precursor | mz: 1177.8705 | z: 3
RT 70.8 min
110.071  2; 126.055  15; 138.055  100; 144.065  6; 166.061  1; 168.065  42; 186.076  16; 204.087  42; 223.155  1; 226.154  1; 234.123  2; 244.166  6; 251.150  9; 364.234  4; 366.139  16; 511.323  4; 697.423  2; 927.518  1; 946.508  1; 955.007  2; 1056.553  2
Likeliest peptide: LHINYNN(+1622.58)LTESVGPLPK
Assignment confidence: fairly confident
Lower-ranked matches: none close
Modified residues: an N-glycan of composition HexNAc4Hex5 on N7 | Backbone bonds with an ion: 6 of 16 | From protein: Lumican (Lum, P51885) | Species: Mus musculus
Labelled peaks: 110.071 = imm(H) | 138.055 = HexNAc fragment oxonium | 144.065 = HexNAc fragment oxonium | 168.065 = HexNAc-2H2O oxonium | 186.076 = HexNAc-H2O oxonium | 204.087 = HexNAc oxonium | 223.155 = a2 | 226.154 = y2-H2O | 244.166 = y2 | 251.150 = b2 | 364.234 = b3 | 366.139 = HexHexNAc oxonium | 511.323 = y5 | 697.423 = y7 | 927.518 = y9 | 955.007 = Y0^2 | 1056.553 = Y1^2

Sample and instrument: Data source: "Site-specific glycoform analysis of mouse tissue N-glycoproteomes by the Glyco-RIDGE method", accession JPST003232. The sample was obtained from Mus musculus. The study maps site-specific N-glycoforms across six mouse tissues (kidney, liver, pancreas, spleen, stomach, testis) to compare glycan heterogeneity between tissues. It uses an MS1-based glycopeptide detection method (Glyco-RIDGE). Glycopeptides were desialylated and some were fractionated on reversed-phase (ODS) before LC-MS. Tissue proteins digested, glycopeptides enriched and desialylated (sialidase), optionally fractionated on ODS; analysed on monolithic column nanoLC with LTQ Orbitrap Velos, data-dependent HCD. Digestion enzyme: trypsin. The mass spectrometer was LTQ Orbitrap Velos.